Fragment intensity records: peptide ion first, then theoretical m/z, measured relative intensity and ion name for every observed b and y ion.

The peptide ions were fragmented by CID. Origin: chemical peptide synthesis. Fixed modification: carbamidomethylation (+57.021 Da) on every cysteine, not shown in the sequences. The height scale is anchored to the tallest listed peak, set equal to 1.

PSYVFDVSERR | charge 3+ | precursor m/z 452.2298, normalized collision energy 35
166.1137,0.05 [y2++]
175.1190,0.02 [y1]
185.0921,0.05 [b2]
323.6852,0.43 [y5++]
331.2201,0.04 [y2]
348.1554,0.03 [b3]
381.1987,0.02 [y6++]
504.2671,0.13 [y8++]
585.7988,0.90 [y9++]
590.7853,0.01 [b10++]
629.3148,1.00 [y10++]
646.3631,0.02 [y5]
709.3192,0.10 [b6]

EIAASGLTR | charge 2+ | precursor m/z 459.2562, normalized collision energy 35
175.1190,0.04 [y1]
243.1339,0.09 [b2]
276.1666,0.28 [y2]
302.6743,0.02 [y6++]
314.1711,0.03 [b3]
338.1928,0.14 [y7++]
385.2082,0.04 [b4]
389.2507,0.08 [y3]
446.2722,0.54 [y4]
472.2402,0.01 [b5]
533.3042,1.00 [y5]
604.3413,0.24 [y6]
675.3784,0.35 [y7]

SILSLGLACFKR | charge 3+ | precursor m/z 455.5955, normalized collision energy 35
201.1234,0.19 [b2]
314.2074,0.04 [b3]
426.2314,0.12 [y7++]
450.2823,0.02 [y3]
482.7735,0.04 [y8++]
526.2895,0.26 [y9++]
582.8315,1.00 [y10++]

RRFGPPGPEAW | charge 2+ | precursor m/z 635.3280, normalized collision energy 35
205.0972,0.02 [y1]
276.1343,0.04 [y2]
313.2095,0.03 [b2]
356.2061,0.01 [b6++]
384.7168,0.03 [b7++]
433.2432,0.07 [b8++]
460.2779,0.02 [b3]
497.7645,1.00 [b9++]
502.2296,0.07 [y4]
517.2994,0.05 [b4]
533.2831,0.27 [b10++]
559.2511,0.02 [y5]
614.3521,0.05 [b5]
656.3038,0.05 [y6]
753.3566,0.20 [y7]
768.4264,0.03 [b7]
810.3781,0.05 [y8]
957.4465,0.03 [y9]
1113.5476,0.03 [y10]

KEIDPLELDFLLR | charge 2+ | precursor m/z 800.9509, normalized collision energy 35
258.1448,0.02 [b2]
371.2289,0.04 [b3]
401.2871,0.01 [y3]
469.7633,0.06 [b8++]
486.2558,0.37 [b4]
548.3555,0.21 [y4]
558.3266,0.03 [y9++]
663.3824,0.05 [y5]
696.3926,0.02 [b6]
776.4665,0.10 [y6]
825.4352,0.04 [b7]
905.5091,0.07 [y7]
938.5193,0.02 [b8]
1018.5931,0.03 [y8]
1053.5463,0.12 [b9]
1115.6459,1.00 [y9]
1230.6729,0.16 [y10]
1343.7570,0.12 [y11]
1426.7828,0.02 [b12]
1472.7996,0.07 [y12]

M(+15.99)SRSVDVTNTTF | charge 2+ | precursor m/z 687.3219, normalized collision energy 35
267.1339,0.26 [y2]
368.1816,0.10 [y3]
482.2245,0.13 [y4]
503.7347,0.13 [b9++]
554.2586,0.55 [b10++]
577.2762,0.23 [b5]
583.2722,0.65 [y5]
604.7824,0.77 [b11++]
692.3032,0.06 [b6]
791.3716,1.00 [b7]
797.3676,0.10 [y7]
892.4193,0.42 [b8]
1006.4622,0.29 [b9]
1107.5099,0.45 [b10]

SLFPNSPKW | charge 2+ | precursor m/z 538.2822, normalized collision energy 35
201.1234,0.19 [b2]
205.0972,0.03 [y1]
348.1918,0.26 [b3]
364.6899,0.06 [y6++]
430.2449,0.09 [y3]
438.2242,1.00 [y7++]
517.2769,0.02 [y4]
631.3198,0.02 [y5]
646.3195,0.05 [b6]
728.3726,0.99 [y6]
871.4672,0.07 [b8]
875.4410,0.47 [y7]

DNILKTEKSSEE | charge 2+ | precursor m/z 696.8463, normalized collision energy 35
230.0771,0.54 [b2]
277.1030,0.04 [y2]
343.1612,0.61 [b3]
364.1351,0.03 [y3]
451.1671,0.07 [y4]
456.2453,0.23 [b4]
469.2273,0.07 [y8++]
471.7664,0.03 [b8++]
515.2824,0.04 [b9++]
525.7693,0.12 [y9++]
558.7984,0.05 [b10++]
579.2620,0.31 [y5]
582.3113,0.29 [y10++]
584.3402,0.06 [b5]
623.3197,0.35 [b11++]
639.3328,0.58 [y11++]
685.3879,0.22 [b6]
708.3046,0.13 [y6]
809.3523,1.00 [y7]
814.4305,0.26 [b7]
937.4473,0.98 [y8]
942.5255,0.21 [b8]
1029.5575,0.08 [b9]
1050.5314,0.67 [y9]
1116.5895,0.09 [b10]
1163.6154,0.05 [y10]
1245.6321,0.02 [b11]